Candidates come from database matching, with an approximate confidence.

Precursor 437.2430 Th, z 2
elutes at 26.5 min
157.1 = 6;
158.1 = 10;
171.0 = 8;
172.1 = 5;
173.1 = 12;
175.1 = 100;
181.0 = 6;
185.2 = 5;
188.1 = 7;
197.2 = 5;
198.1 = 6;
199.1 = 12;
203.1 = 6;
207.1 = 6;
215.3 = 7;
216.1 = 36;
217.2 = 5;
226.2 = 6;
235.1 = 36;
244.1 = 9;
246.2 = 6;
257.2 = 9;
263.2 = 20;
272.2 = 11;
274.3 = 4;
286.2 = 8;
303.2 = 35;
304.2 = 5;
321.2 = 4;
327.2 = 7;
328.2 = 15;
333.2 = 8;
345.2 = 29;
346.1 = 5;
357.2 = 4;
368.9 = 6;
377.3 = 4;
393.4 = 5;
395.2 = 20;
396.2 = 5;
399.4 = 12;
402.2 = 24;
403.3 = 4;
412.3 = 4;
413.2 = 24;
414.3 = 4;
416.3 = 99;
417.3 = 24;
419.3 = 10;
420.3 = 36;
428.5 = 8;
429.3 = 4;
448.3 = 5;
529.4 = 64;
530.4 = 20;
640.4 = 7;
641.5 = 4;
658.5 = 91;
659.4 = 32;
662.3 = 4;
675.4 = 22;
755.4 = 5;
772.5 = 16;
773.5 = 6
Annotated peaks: 175.1 is y1 | 303.2 is y2 | 416.3 is y3 | 529.4 is y4 | 658.5 is y5 | 216.1 is b2 | 345.2 is b3 | 158.1 is y1-NH3 | 286.2 is y2-NH3 | 399.4 is y3-NH3 | 640.4 is y5-H2O | 198.1 is b2-H2O | 199.1 is b2-NH3 | 327.2 is b3-H2O | 328.2 is b3-NH3 | 188.1 is a2 | 417.3 is y3 13C | 530.4 is y4 13C | 659.4 is y5 13C
Sequences that fit:
1) SQELLQR, 0.80
2) TNEILGAR, 0.10
Different peptides fit this precursor.
Neutral mass: 872.471 Da

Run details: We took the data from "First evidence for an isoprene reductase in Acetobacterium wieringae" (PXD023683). Conditions of this sample: organism: enrichment culture (Acetobacterium wieringae and Comamonas sp.); material: cells; medium: H2/bicarbonate minimal medium; treatment: no isoprene; time: 10 days. Digestion protease: trypsin. How were the spectra acquired? On Orbitrap Fusion Lumos, using HCD. Fragments were measured at unit resolution, so match them within 0.5 m/z.